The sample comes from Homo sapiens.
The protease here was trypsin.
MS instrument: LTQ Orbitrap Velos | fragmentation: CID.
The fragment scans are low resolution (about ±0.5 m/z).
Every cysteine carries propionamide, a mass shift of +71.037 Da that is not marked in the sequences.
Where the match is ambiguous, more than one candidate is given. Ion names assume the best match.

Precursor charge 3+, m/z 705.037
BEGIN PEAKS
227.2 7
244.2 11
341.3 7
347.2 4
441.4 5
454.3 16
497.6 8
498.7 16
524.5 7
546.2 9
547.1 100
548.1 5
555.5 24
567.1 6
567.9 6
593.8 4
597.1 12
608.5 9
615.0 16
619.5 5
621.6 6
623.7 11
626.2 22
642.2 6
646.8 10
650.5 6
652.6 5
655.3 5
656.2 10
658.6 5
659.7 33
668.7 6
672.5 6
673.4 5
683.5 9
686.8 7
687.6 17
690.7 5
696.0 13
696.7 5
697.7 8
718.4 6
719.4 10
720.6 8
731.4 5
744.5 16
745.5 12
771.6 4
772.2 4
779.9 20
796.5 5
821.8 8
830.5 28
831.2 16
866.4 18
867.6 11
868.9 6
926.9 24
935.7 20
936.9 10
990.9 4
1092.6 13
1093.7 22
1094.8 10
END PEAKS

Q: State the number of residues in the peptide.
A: Residue count: 20.

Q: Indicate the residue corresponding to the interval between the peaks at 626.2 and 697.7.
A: The interval measures 71.5 and matches alanine (A), residue mass 71.0.

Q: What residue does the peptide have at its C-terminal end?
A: Residue: lysine (K).

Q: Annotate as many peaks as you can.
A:
m/z 244.2: y2
m/z 454.3: y4
m/z 555.5: y5
m/z 626.2: y6
m/z 697.7: y7
m/z 796.5: y8
m/z 655.3: y13++
m/z 623.7: b11++
m/z 659.7: b12++
m/z 744.5: b14++
m/z 779.9: b15++
m/z 830.5: b16++
m/z 935.7: b18++
m/z 227.2: y2-NH3
m/z 608.5: y6-H2O
m/z 615.0: b11-H2O++

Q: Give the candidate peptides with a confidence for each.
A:
- RGTDECAIESIAVAATPIPK (prob. 99%)

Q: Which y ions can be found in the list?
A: y2, y4, y5, y6, y7, y8 and y13.

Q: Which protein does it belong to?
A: Dipeptidyl peptidase 1 (CTSC, P53634), residues 443 to 462.

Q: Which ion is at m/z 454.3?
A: m/z 454.3, ion y4, the last 4 residues (PIPK), charge 1+.

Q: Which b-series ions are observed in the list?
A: b11, b12, b14, b15, b16 and b18.